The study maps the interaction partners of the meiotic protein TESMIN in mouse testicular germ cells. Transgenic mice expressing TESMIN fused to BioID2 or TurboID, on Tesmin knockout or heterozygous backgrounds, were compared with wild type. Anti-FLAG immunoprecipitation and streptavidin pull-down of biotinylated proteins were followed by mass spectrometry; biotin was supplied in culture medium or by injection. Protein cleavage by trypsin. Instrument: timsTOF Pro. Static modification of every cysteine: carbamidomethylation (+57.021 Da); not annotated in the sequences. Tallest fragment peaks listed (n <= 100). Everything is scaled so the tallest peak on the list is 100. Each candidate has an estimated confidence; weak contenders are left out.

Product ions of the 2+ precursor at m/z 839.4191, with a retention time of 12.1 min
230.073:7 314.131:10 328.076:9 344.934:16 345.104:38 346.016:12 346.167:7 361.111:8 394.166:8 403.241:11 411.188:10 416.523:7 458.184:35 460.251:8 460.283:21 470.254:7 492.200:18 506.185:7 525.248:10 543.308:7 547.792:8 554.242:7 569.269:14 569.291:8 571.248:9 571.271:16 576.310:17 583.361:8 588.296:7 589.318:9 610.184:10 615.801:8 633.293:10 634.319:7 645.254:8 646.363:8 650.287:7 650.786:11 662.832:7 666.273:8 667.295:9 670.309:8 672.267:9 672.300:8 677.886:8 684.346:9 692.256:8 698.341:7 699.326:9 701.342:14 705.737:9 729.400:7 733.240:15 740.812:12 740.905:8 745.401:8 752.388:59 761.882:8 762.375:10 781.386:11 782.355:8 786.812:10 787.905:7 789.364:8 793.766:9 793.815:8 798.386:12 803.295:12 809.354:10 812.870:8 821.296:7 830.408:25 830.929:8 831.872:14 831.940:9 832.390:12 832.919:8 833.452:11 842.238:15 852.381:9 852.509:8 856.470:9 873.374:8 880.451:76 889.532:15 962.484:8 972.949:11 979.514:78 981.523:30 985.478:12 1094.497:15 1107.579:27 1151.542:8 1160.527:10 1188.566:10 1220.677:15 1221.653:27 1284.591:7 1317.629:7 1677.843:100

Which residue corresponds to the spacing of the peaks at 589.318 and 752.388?
The step is 163.070; tyrosine (Y) has residue mass 163.063 and matches it.

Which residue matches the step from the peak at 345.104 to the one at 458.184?
Taking the difference yields 113.080, in agreement with leucine or isoleucine (L/I), residue mass 113.084.

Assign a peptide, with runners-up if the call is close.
{"NDDILQVQYEVVSR": "very strong"}

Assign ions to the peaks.
1677.84 prec | 979.51 y8 | 880.45 y7 | 752.39 y6 | 345.10 b3 | 458.18 b4 | 1107.58 y9 | 830.41 prec-H2O^2 | 460.28 y4 | 571.27 b5 | 1220.68 y10 | 798.39 b7 | 781.39 b7-NH3 | 589.32 y5 | 328.08 b3-NH3 | 699.33 b6 | 962.48 y8-NH3 | 1317.63 b11 | 554.24 b5-NH3 | 230.07 b2